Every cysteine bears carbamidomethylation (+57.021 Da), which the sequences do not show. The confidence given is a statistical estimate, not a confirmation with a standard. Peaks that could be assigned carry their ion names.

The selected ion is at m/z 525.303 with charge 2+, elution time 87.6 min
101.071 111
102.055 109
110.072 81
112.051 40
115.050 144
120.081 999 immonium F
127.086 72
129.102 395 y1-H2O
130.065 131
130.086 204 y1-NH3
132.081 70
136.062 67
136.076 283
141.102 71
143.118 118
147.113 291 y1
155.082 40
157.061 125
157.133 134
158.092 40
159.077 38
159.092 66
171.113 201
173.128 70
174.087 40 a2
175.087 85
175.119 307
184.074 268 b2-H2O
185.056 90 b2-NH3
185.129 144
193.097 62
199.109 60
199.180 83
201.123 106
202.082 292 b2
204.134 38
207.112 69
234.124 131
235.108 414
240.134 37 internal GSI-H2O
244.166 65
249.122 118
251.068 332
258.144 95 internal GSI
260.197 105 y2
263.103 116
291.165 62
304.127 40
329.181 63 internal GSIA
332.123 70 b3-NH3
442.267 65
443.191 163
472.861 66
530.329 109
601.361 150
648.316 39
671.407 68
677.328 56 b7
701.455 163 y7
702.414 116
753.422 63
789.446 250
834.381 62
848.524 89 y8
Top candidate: SNFGSIALLK
Assignment confidence: secure, 99%
Lower-ranked matches: none
Elemental formula: C48H80N12O14; Theoretical neutral mass: 1048.5917 Da; Matched intensity: 38%; Bonds covered: 5 of 9; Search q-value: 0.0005; Organism: Chlorella vulgaris; Observed mass: 1048.591 Da

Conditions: Source organism: Chlorella vulgaris. The sample: material: whole cells; treatment: spark discharge; extract: pellet; time: directly processed. Enzyme: trypsin. Instrument and fragmentation method: Q Exactive, HCD.